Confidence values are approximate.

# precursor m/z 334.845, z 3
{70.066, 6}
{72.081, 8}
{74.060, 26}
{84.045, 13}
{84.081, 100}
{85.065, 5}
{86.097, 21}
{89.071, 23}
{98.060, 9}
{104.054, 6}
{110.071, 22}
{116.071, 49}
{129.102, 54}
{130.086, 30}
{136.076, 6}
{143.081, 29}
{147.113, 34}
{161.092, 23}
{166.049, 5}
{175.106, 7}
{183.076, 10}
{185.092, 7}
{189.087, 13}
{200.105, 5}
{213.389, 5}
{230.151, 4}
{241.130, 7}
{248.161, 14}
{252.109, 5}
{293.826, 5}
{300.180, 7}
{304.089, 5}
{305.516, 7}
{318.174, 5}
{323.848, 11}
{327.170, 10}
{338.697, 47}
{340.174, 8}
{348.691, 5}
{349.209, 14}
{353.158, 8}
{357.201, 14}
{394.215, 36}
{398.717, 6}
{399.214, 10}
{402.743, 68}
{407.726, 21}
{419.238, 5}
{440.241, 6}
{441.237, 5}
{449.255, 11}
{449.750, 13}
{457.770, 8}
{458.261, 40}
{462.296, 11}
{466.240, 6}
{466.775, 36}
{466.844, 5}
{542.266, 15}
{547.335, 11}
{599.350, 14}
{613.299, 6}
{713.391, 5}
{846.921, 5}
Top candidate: STTNHITTK
Certainty: 99%
Modified residues: none
Monoisotopic mass: 1001.5142 Da
Explained intensity: 50%
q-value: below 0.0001
Fragment assignments: 147.113 y1, 74.060 y1²⁺, 248.161 y2, 349.209 y3, 175.106 y3²⁺, 462.296 y4, 599.350 y5, 300.180 y5²⁺, 713.391 y6, 357.201 y6²⁺, 407.726 y7²⁺, 189.087 b2, 129.102 y1-H2O, 130.086 y1-NH3, 230.151 y2-H2O, 116.071 y2-NH3²⁺, 348.691 y6-NH3²⁺, 398.717 y7-H2O²⁺, 399.214 y7-NH3²⁺, 161.092 a2, 353.158 internal TNH, 466.240 internal TNHI, 84.081 K-NH3 immonium, 86.097 L/I immonium, 110.071 H immonium

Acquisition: Sample species: Maribacter sp. MAR_2009_72. Sample conditions: strain: MAR_2009_72 (DSM 29384); material: cells; medium: HaHa_100V with 0.3 g/L casamino acids; treatment: galactose; dose: 2 g/L; time: harvest at OD600 0.25. Proteins were digested with trypsin. Spectra were acquired by HCD fragmentation; the instrument was Q Exactive HF.